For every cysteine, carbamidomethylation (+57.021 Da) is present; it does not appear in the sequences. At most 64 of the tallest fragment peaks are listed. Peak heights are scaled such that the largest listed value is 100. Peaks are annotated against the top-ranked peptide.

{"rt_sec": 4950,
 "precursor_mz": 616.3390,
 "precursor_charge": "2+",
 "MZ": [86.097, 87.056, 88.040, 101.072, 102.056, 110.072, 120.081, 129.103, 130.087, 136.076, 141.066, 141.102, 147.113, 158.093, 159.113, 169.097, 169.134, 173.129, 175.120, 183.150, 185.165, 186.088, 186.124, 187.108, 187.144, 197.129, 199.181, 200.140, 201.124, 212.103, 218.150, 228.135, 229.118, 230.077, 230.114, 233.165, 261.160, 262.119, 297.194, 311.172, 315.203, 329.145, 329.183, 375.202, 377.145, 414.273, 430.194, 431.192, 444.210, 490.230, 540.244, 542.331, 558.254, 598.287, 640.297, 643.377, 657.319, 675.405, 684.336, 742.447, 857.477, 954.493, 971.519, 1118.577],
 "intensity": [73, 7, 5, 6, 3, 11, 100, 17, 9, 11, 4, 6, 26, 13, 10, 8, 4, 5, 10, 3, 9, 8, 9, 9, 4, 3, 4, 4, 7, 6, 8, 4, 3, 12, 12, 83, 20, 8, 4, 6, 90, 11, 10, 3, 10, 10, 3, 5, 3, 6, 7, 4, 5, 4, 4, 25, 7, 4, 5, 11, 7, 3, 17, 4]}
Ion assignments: 147.113 is y1 | 218.150 is y2 | 315.203 is y3 | 414.273 is y4 | 542.331 is y5 | 643.377 is y6 | 742.447 is y7 | 857.477 is y8 | 971.519 is y9 | 1118.577 is y10 | 261.160 is b2 | 375.202 is b3 | 490.230 is b4 | 129.103 is y1-H2O | 130.087 is y1-NH3 | 200.140 is y2-H2O | 201.124 is y2-NH3 | 297.194 is y3-H2O | 954.493 is y9-NH3 | 233.165 is a2 | 141.102 is int(PA-CO) | 169.097 is int(PA) | 169.134 is int(VP-CO) | 197.129 is int(VP) | 212.103 is int(TQ-H2O) | 228.135 is int(QV) | 230.077 is int(ND) | 230.114 is int(TQ) | 262.119 is int(FN) | 311.172 is int(VTQ-H2O) | 329.145 is int(NDV) | 329.183 is int(VTQ) | 377.145 is int(FND) | 430.194 is int(NDVT) | 444.210 is int(DVTQ) | 86.097 is L/I immonium | 87.056 is N immonium | 88.040 is D immonium | 101.072 is Q immonium | 120.081 is F immonium
Interpretation: LFNDVTQVPAK
Match probability: 0.99
Other possibilities: n/a
Calculated mass: 1230.6608 Da
Intensity explained: 81%
Bond coverage: 10 of 10
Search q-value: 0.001
Neutral mass: 1230.663 Da
Peptide ends: one end was not made by the enzyme
Order not fixed by the main ion series: none

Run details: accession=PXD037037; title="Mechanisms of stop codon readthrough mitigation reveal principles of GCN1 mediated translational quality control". Species in the dataset: Caenorhabditis elegans and Homo sapiens. Proteolysis: trypsin. Acquisition details: instrument Q Exactive HF, fragmentation HCD.